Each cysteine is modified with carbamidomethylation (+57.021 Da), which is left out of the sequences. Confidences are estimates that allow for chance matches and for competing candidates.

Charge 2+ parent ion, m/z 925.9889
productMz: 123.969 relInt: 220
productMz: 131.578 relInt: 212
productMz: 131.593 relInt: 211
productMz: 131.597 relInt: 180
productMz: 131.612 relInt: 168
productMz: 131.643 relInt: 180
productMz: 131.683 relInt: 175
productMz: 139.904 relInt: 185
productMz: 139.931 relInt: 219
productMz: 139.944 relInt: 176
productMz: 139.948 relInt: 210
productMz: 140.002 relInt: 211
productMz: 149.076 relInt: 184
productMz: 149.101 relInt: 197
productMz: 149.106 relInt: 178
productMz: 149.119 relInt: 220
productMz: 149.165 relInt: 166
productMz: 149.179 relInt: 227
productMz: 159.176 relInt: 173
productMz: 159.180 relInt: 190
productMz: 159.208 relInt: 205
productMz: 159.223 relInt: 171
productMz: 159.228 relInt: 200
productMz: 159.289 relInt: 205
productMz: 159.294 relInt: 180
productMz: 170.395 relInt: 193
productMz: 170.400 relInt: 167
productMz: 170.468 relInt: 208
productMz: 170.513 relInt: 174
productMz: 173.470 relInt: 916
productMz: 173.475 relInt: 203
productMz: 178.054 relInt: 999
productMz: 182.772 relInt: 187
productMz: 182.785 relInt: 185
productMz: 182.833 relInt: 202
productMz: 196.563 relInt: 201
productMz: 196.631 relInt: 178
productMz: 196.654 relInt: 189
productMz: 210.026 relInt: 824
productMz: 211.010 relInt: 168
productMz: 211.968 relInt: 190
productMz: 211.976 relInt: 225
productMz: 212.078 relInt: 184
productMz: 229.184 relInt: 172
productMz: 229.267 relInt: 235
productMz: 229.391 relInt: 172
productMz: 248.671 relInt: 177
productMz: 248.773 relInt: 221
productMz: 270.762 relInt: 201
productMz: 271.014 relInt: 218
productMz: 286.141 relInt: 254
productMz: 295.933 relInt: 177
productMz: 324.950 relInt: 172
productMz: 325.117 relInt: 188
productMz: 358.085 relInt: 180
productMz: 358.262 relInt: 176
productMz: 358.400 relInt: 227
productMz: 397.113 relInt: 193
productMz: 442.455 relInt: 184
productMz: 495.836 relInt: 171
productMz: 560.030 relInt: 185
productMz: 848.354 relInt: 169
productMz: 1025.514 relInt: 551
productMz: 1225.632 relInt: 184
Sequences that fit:
- AVDVLQSIPEYVGWFK: 0.40
Neutral mass: 1849.963 Da
Fragment ions: b3 = 286.141, y8 = 1025.514, y10 = 1225.632

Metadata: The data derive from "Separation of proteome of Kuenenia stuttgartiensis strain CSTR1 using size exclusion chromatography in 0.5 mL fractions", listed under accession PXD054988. The biological source of the sample is Candidatus Kuenenia stuttgartensis. Recorded for this sample: run type: fraction series; strain: CSTR1; material: cell extract; extract: size exclusion fraction F18 (0.5 mL); fraction: F18. The proteins were cleaved with trypsin. How were the spectra acquired? On Orbitrap Fusion, using HCD.